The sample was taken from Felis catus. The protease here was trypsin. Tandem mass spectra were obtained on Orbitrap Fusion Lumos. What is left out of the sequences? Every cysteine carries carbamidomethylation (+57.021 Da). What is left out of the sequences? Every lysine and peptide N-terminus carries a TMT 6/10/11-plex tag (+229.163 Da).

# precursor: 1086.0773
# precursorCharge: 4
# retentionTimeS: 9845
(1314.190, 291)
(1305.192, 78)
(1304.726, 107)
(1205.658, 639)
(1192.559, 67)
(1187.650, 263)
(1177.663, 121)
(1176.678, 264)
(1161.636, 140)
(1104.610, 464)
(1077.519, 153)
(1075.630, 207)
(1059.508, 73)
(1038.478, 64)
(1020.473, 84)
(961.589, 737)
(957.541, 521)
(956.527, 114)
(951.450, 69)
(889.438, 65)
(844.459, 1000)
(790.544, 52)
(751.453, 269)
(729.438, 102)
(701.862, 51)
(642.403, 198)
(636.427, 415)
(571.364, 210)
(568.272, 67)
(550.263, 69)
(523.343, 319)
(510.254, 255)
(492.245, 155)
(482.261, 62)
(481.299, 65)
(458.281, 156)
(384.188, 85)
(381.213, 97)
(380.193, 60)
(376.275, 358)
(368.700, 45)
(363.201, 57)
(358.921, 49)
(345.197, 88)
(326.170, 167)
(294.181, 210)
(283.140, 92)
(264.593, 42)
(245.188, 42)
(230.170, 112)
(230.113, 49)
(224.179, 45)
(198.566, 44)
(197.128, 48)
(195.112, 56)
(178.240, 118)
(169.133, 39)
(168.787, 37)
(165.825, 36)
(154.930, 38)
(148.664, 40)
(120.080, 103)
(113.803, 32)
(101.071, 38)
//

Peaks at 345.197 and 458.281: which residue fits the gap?
They sit 113.084 apart, and that matches leucine or isoleucine (L/I) (residue mass 113.084).

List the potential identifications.
DLLASDIFTPPVSEPPGQTSPTGQSATLQTNPLDLFK
How sure: 99%
Not ruled out: none

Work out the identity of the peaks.
376.275 is y1, 523.343 is y2, 636.427 is y3, 751.453 is y4, 961.589 is y6, 481.299 is y6 2+, 1075.630 is y7, 1176.678 is y8, 1304.726 is y9, 1314.190 is y23 2+, 345.197 is b1, 458.281 is b2, 571.364 is b3, 642.403 is b4, 729.438 is b5, 844.459 is b6, 957.541 is b7, 1104.610 is b8, 1205.658 is b9, 1305.192 is y23-H2O 2+, 1187.650 is b9-H2O, 1177.663 is a9, 169.133 is int. PV-CO, 195.112 is int. PP, 197.128 is int. PV, 230.113 is int. QT, 283.140 is int. PGQ, 294.181 is int. PPV, 326.170 is int. PLD, 380.193 is int. PPGQ, 381.213 is int. PPVS, 384.188 is int. PGQT, 510.254 is int. PPVSE, 568.272 is int. PPGQTS, 101.071 is immonium Q, 120.080 is immonium F, 230.170 is cleaved tag

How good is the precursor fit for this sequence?
The deviation from the calculated m/z of 1086.0781 is -0.7 ppm.

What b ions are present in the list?
b1, b2, b3, b4, b5, b6, b7, b8 and b9.

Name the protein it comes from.
PID domain-containing protein (DAB2, A0ABI8A4X8), residues 452 to 488.